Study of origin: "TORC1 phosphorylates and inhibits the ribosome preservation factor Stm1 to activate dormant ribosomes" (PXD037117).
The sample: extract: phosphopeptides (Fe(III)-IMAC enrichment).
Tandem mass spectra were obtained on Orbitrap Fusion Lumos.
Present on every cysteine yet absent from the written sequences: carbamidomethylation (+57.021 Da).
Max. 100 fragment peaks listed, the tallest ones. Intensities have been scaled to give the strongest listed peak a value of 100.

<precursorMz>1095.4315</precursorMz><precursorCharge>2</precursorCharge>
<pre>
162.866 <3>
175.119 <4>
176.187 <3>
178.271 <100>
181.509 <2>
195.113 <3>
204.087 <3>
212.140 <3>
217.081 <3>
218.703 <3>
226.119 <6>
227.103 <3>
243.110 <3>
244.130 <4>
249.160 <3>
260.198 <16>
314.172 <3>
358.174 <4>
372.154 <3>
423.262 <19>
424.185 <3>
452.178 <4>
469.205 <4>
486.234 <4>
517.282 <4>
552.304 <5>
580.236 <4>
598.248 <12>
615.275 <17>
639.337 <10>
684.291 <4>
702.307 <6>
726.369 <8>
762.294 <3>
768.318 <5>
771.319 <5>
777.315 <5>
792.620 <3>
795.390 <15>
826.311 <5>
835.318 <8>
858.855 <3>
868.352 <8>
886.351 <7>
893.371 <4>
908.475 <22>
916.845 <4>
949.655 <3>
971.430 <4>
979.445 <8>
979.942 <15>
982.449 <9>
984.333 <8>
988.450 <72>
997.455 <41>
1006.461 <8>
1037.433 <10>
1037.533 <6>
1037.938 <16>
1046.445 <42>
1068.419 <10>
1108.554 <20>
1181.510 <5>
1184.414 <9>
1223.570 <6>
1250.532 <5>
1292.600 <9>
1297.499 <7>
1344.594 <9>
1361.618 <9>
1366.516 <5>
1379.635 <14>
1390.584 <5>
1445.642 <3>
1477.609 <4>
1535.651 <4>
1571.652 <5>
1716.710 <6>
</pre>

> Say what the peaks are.
217.081: internal ES; 226.119: b2-18; 227.103: b2-17; 243.110: internal NQ; 244.130: b2; 260.198: y2; 314.172: internal AEL; 358.174: b3; 372.154: internal NQE; 423.262: y3; 469.205: b4-17; 486.234: b4; 552.304: y4; 598.248: b5-17; 615.275: b5; 639.337: y5; 684.291: b6-18; 702.307: b6; 726.369: y6; 795.390: y7-98; 835.318: b15-98^2+; 886.351: b8-98; 893.371: y7; 908.475: y8-98; 916.845: y15^2+; 984.333: b8; 988.450: y8-18; 1006.461: y8; 1046.445: prec-98^2+; 1108.554: y10-98; 1184.414: b10; 1297.499: b11; 1366.516: b12-98; 1390.584: y12-98; 1477.609: y13-98

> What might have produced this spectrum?
KDNQESS[Phospho]DAELS[Phospho]SSEYIK
Assignment confidence: fairly high
Runners-up: -

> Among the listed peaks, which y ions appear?
y2, y3, y4, y5, y6, y7, y8 and y15.